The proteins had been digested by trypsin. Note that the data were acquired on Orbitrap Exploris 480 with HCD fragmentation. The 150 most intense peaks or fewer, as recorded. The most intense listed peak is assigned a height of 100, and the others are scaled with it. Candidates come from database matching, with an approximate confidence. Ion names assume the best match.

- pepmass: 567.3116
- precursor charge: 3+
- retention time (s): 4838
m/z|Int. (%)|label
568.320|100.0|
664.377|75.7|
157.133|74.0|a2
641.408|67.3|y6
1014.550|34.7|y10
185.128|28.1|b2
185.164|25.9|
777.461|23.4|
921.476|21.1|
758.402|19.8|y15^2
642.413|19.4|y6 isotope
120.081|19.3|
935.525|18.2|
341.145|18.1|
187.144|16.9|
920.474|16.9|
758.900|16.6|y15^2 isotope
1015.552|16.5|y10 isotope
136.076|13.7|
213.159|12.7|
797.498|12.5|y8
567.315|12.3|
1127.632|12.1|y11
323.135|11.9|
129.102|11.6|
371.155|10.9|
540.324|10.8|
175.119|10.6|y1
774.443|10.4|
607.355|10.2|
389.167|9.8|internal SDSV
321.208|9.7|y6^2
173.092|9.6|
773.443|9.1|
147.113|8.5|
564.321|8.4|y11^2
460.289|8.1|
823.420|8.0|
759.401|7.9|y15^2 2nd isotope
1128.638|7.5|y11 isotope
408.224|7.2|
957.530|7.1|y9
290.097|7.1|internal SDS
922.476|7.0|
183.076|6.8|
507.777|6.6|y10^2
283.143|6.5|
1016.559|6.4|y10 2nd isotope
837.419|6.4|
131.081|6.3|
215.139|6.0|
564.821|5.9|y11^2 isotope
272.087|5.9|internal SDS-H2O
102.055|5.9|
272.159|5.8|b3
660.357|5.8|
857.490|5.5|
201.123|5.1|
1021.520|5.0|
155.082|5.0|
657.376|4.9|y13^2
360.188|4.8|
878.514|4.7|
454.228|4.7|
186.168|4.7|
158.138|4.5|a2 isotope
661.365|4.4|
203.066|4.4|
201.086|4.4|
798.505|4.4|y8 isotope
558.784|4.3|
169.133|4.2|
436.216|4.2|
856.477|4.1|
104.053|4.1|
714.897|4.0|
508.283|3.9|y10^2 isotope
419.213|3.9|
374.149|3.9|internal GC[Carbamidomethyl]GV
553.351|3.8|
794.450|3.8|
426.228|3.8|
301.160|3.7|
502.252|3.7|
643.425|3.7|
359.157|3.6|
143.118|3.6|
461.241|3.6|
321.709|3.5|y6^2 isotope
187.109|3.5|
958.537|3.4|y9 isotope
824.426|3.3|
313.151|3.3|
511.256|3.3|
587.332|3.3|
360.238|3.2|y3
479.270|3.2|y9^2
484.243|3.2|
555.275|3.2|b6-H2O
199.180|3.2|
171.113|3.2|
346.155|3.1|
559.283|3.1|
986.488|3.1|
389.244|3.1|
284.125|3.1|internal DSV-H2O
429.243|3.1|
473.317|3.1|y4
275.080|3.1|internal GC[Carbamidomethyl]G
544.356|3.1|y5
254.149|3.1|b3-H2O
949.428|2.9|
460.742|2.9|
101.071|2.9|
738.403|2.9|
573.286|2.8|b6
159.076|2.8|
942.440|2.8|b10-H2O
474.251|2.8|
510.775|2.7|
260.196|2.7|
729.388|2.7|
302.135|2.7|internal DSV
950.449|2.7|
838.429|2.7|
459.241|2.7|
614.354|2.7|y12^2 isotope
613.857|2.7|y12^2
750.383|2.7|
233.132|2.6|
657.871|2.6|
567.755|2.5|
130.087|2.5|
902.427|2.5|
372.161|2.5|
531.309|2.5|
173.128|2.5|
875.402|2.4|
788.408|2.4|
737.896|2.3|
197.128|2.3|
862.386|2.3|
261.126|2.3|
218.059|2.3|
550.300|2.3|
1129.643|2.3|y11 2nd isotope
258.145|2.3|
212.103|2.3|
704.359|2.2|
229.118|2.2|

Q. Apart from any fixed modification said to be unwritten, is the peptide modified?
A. Yes (carbamidomethylation on C9).

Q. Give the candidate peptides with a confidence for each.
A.
1. ALSDSVIGC[Carbamidomethyl]GVPALGKR (very strong, 99%)
Another precursor seems to contribute: EAGTIGFATLR (2+, m/z 568.31): b2 at 201.086, b4 at 359.157, y4 at 460.289, y5 at 607.355, y6 at 664.377, y7 at 777.461, y8 at 878.514, y9 at 935.525